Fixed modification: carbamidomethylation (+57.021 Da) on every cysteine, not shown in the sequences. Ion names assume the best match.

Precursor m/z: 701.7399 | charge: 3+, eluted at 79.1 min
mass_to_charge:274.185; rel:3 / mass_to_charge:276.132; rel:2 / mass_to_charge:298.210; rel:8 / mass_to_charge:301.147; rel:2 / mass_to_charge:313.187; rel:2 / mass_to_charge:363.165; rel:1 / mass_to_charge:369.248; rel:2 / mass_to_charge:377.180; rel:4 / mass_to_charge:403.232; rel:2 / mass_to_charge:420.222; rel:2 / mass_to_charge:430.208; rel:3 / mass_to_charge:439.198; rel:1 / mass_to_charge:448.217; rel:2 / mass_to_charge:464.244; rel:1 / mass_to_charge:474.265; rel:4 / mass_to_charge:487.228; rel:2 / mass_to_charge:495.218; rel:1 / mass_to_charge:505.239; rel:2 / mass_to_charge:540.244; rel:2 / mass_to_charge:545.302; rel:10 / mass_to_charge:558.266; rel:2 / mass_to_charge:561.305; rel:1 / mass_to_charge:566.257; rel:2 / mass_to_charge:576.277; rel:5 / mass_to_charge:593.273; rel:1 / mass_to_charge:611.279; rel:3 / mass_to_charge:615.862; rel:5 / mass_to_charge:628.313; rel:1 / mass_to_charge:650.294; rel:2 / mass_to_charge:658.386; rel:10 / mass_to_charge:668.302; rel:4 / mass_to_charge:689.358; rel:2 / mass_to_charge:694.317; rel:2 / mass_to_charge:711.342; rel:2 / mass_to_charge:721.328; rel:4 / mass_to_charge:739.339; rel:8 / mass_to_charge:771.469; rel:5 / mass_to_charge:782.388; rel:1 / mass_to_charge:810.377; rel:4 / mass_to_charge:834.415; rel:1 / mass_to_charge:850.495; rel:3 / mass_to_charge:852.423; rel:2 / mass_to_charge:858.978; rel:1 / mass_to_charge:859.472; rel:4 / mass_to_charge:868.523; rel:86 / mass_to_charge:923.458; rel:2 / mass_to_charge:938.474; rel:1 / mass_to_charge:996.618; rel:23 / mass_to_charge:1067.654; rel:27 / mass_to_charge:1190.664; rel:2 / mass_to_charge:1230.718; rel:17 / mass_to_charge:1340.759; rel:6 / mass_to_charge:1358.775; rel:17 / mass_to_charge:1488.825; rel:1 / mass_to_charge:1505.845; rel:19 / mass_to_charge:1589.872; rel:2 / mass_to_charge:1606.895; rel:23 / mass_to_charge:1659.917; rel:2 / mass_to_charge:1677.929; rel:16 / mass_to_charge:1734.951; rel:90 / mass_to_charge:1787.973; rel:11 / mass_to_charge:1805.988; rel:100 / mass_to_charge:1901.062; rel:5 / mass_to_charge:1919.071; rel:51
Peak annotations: y2 +VR (274.185), y3 +E (403.232), y4 +A (474.265), y5 +A (545.302), y6 +L (658.386), y7 +L (771.469), y8 +P (868.523), y9 +K (996.618), y10 +A (1067.654), y11 +Y (1230.718), y11²⁺ (615.862), y12 +Q (1358.775), y13 +F (1505.845), y14 +T (1606.895), y15 +A (1677.929), y16 +G (1734.951), y17 +A (1805.988), y18 +L (1919.071), b3 +ALL (298.210), b4 +A (369.248), y12-H2O (1340.759), y13-NH3 (1488.825), y14-NH3 (1589.872), y15-H2O (1659.917), y16-H2O²⁺ (858.978), y16-NH3²⁺ (859.472), y17-H2O (1787.973), y18-H2O (1901.062), internal-FQ (276.132), internal-LAGA (313.187), internal-QYA (363.165), internal-TFQ (377.180), internal-FQY (439.198), internal-ATFQ (448.217), internal-TFQY (540.244)
Hits:
  ALLAGATFQYAKPLLAAEVR - firm, 99%
Matched intensity: 89%

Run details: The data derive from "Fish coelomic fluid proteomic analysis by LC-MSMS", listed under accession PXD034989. Enzyme used for proteolysis: trypsin. Which instrument? timsTOF Pro.